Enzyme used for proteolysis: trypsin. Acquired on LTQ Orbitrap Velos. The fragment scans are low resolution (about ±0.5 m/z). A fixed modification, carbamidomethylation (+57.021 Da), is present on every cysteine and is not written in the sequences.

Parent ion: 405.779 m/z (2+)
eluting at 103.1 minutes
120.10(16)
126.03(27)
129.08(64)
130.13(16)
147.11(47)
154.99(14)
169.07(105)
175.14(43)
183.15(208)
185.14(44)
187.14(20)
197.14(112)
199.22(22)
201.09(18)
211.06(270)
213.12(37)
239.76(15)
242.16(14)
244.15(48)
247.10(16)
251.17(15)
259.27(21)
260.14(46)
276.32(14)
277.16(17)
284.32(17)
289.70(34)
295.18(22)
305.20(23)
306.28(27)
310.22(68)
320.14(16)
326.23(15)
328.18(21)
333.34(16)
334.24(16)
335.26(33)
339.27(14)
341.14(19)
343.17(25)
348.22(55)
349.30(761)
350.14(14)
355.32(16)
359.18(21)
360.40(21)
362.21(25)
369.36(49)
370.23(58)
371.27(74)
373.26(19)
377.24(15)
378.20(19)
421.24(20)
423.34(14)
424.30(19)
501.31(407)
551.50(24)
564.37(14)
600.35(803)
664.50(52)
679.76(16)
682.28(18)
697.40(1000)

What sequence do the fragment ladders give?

A precursor at m/z 405.779 with charge 2+ means a neutral mass of 809.543 Da.

The y ladder begins at 19.018 (water plus a proton) and is read from the C-terminus:
y1 147.11: +128.09 = K/Q
y2 260.14: +113.03 = L/I
y4 501.31: +241.17 = a gap consistent with K/Q + L/I
y5 600.35: +99.04 = V
y6 697.40: +97.05 = P
Last y ion to MH+: 113.15 = L/I

b ions: N-terminus first, starting mass one proton (1.007):
b2 211.06: +210.05 = a gap consistent with L/I + P
b3 310.22: +99.16 = V
b ion 664.50: +354.28 = an unresolved gap
Subtracting water and the last b ion from MH+: 128.04 = K/Q

Partial sequence: LPV<241.17>L(K/Q). Mass does not tell L from I, so L stands for either.

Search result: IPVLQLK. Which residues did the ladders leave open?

The gap of 241.17 is LQ, calculated 241.143.
Its calculated mass is 809.537 Da, and the precursor gives 809.543.

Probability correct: 99%
Annotation: 697.40 (y6); 600.35 (y5); 349.30 (y6^2); 501.31 (y4); 211.06 (b2); 183.15 (a2); 371.27 (y3-NH3); 310.22 (b3); 129.08 (y1-H2O); 370.23 (y3-H2O); 664.50 (b6); 147.11 (y1); 260.14 (y2)